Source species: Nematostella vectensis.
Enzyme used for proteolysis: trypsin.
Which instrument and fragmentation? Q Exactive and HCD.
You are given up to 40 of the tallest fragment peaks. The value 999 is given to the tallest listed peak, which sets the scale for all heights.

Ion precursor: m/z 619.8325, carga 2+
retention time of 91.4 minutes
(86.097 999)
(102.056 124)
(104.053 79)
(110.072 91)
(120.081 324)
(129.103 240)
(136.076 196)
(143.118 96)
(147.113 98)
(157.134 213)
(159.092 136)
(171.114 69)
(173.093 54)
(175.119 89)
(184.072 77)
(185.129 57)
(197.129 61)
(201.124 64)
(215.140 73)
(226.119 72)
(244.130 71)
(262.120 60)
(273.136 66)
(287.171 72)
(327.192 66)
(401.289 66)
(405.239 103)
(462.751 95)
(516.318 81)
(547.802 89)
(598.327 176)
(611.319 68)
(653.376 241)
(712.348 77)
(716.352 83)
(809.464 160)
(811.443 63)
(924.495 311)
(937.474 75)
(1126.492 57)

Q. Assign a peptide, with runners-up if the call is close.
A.
- [Carbamyl]-TGIDGVHDILR (very likely, 85%)

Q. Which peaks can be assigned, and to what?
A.
175.119 → y1
401.289 → y3
516.318 → y4
653.376 → y5
327.192 → y5++
809.464 → y7
405.239 → y7++
924.495 → y8
462.751 → y8++
547.802 → y10++
184.072 → b2-H2O
287.171 → a3
611.319 → precursor-NH3++
143.118 → GI-CO internal
171.114 → GI internal
86.097 → immonium L/I
110.072 → immonium H

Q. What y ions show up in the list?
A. y1, y3, y4, y5, y7, y8 and y10.